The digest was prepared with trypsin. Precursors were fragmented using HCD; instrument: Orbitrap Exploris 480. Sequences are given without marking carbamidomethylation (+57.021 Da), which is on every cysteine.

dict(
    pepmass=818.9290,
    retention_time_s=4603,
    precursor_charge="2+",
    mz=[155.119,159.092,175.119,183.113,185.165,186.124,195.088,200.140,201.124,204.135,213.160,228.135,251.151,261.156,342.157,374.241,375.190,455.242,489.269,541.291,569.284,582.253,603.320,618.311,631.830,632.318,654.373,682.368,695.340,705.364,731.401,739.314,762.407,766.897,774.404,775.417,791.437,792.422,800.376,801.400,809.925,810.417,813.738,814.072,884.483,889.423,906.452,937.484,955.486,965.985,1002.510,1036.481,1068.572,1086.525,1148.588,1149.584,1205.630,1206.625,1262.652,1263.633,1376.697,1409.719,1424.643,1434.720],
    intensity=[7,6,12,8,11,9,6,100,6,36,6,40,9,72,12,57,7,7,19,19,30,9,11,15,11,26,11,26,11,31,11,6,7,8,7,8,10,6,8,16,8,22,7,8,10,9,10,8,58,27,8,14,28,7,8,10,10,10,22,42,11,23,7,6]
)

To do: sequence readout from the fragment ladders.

The precursor m/z of 818.9290 at charge 2+ translates to a neutral mass of 1635.843 Da.

Reading the y ions from the C-terminus, with water plus a proton (19.018) as the start:
y2 204.135: +185.117 = possibly G + K
y3 261.156: +57.021 = G
y4 374.241: +113.085 = L/I
y5 489.269: +115.028 = D
y6 618.311: +129.042 = E
y7 731.401: +113.090 = L/I
y9 955.486: +224.085 = possibly H + S
y10 1068.572: +113.086 = L/I
y11 1205.630: +137.058 = H
y12 1262.652: +57.022 = G
y13 1409.719: +147.067 = F
Last y ion to whole peptide (MH+): 227.13 = possibly A + R, or L/I + N, or Q + V

The b ladder begins at 1.007 (a proton) and is read from the N-terminus:
b2 228.135: +227.128 = possibly A + R, or L/I + N, or Q + V
b? 569.284: +341.149 = an unresolved gap
b? 682.368: +113.084 = L/I
b? 1148.588: +466.220 = an unresolved gap
b? 1376.697: +228.109 = possibly D + L/I, or E + V, or M + P
From the end of the b ladder to the whole peptide (MH+, less water): 242.14 = possibly E + L/I, or K + N

Result: <gap 227.128>FGHL<gap 224.085>LEDLG<gap 185.117>, incomplete where a mass is shown. Leu and Ile weigh the same, so both are written L.

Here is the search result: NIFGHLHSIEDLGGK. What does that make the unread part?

NI weighs 227.127, for the gap of 227.128.
HS weighs 224.091, for the gap of 224.085.
GK weighs 185.116, for the gap of 185.117.
The peptide's calculated mass is 1635.837 Da.

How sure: confident
Fragment assignments: int. SI-H2O (183.11), y2-H2O (186.12), int. GH (195.09), a2 (200.14), int. SI (201.12), y2 (204.14), b2 (228.14), int. HL (251.15), y3 (261.16), int. FGH (342.16), y4 (374.24), int. IFGH (455.24), y5 (489.27), a5 (541.29), b5 (569.28), y11++ (603.32), y6 (618.31), y12++ (631.83), b11++ (632.32), a6 (654.37), b6 (682.37), y13++ (705.36), y7 (731.40), precursor-H2O++ (809.93), precursor-NH3++ (810.42), y9-H2O (937.48), y9 (955.49), b9-NH3 (1002.51), y10 (1068.57), b10 (1148.59), b10 iso1 (1149.58), y11 (1205.63), y11 iso1 (1206.63), y12 (1262.65), b12 (1376.70), y13 (1409.72)